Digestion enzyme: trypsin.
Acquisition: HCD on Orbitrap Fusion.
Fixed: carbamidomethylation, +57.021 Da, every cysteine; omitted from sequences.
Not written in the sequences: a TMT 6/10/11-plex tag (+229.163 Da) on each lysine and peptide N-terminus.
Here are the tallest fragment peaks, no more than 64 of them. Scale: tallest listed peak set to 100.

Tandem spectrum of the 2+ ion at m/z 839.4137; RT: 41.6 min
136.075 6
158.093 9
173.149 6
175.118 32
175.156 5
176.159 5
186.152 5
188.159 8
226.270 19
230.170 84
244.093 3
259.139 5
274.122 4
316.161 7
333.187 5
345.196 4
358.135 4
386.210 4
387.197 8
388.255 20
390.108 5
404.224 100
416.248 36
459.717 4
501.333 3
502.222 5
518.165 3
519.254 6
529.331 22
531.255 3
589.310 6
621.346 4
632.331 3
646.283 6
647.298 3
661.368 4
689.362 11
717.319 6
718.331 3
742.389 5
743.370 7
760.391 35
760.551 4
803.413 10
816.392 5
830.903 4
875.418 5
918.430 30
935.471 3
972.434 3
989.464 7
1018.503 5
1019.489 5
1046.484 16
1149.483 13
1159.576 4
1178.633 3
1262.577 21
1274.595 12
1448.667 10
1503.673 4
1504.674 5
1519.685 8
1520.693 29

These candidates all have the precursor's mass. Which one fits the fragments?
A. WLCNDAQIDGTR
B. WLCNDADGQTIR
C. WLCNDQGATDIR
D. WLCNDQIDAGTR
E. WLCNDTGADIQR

D fits best.

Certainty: very strong, 99%
Fragment assignments: 175.118 = y1 +R, 333.187 = y3 +GT, 404.224 = y4 +A, 519.254 = y5 +D, 632.331 = y6 +I, 760.391 = y7 +Q, 875.418 = y8 +D, 989.464 = y9 +N, 1149.483 = y10 +C, 1262.577 = y11 +L, 416.248 = b1 +W, 529.331 = b2 +L, 689.362 = b3 +C, 918.430 = b5 +ND, 1046.484 = b6 +Q, 1159.576 = b7 +I, 1274.595 = b8 +D, 158.093 = y1-NH3, 259.139 = y2-NH3, 316.161 = y3-NH3, 386.210 = y4-H2O, 387.197 = y4-NH3, 502.222 = y5-NH3, 742.389 = y7-H2O, 743.370 = y7-NH3, 972.434 = y9-NH3, 388.255 = a1, 501.333 = a2, 661.368 = a3, 830.903 = precursor-NH3^2, 244.093 = internal DQ, 274.122 = internal LC, 358.135 = internal NDQ, 390.108 = internal CND, 518.165 = internal CNDQ, 230.170 = whole tag